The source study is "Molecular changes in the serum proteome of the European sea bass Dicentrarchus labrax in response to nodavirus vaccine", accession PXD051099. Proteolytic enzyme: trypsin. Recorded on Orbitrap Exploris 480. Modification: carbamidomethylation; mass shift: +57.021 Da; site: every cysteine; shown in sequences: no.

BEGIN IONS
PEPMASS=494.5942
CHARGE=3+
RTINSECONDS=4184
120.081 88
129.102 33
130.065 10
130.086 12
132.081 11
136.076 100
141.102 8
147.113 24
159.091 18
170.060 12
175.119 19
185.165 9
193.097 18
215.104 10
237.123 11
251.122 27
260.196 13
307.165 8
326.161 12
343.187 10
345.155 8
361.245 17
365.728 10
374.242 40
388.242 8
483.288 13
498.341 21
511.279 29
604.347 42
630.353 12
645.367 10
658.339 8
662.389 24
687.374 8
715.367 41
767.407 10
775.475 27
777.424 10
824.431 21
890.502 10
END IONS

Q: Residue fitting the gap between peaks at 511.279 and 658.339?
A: The match is phenylalanine (F): gap 147.060, residue mass 147.068.

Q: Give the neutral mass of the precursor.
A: 1480.761 Da = 3 × (m/z − 1.00728).

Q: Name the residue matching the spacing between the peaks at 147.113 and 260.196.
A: A gap of 113.083 fits leucine or isoleucine (L/I), residue mass 113.084.

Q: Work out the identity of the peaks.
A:
imm. F: 120.081
y1-H2O: 129.102
y1-NH3: 130.086
imm. Y: 136.076
y1: 147.113
imm. W: 159.091
y2: 260.196
b2-NH3: 326.161
b2: 343.187
internal GWT: 345.155
y3: 361.245
b4: 511.279
y5: 604.347
a5: 630.353
b5: 658.339
a6: 687.374
b6: 715.367
y6: 767.407
y7: 824.431

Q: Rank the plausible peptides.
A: WRPAFGYGWTLK [99%]

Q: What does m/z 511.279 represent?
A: m/z 511.279, ion b4, the first 4 residues (WRPA), charge 1+.

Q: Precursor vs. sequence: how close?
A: With a calculated m/z of 494.5945, the error comes to -0.5 ppm.

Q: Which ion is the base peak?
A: m/z 136.076, ion imm. Y, the immonium ion of tyrosine.

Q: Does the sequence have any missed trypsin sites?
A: None present.